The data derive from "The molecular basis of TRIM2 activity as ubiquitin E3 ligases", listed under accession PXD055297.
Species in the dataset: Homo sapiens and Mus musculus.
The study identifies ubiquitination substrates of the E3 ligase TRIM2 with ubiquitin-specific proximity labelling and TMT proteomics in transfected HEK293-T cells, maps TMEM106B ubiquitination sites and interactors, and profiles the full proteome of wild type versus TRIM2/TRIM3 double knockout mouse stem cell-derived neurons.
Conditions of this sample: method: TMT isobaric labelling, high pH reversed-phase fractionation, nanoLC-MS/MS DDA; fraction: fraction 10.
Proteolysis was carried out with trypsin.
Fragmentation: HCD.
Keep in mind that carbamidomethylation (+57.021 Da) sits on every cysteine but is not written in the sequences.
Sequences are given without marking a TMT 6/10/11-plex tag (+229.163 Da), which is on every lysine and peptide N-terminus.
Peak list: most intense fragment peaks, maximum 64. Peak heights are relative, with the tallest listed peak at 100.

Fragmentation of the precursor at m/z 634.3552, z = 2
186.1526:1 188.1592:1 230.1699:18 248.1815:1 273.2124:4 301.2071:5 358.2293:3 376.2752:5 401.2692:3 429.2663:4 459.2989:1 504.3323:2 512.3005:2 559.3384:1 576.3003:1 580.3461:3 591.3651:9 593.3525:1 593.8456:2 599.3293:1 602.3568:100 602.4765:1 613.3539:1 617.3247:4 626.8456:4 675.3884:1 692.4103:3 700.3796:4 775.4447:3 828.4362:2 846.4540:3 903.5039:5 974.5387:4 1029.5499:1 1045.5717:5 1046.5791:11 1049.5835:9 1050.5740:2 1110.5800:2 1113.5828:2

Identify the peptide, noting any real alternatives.
AGAM(+15.99)TSQK - firm, 99%

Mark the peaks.
intact tag: 230.1699
a1: 273.2124
b1: 301.2071
b2: 358.2293
y1: 376.2752
a3: 401.2692
b3: 429.2663
y2: 504.3323
b4-CH4SO: 512.3005
b4: 576.3003
y3: 591.3651
parent-CH4SO^2: 602.3568
b5-CH4SO: 613.3539
y4-NH3: 675.3884
y4: 692.4103
b6-CH4SO: 700.3796
y5-CH4SO: 775.4447
b7-CH4SO: 828.4362
y7-CH4SO: 903.5039

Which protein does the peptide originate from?
Alkaline phosphatase, tissue-nonspecific isozyme (Alpl, P09242, Mus musculus), residues 362 to 369; it is shared, with other genes numbering 1.

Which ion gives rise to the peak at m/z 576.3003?
The ion at m/z 576.3003 is b4, corresponding to the first 4 residues (AGAM), charge 1+.

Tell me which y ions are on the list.
y1, y2, y3 and y4.

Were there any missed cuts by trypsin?
There are none.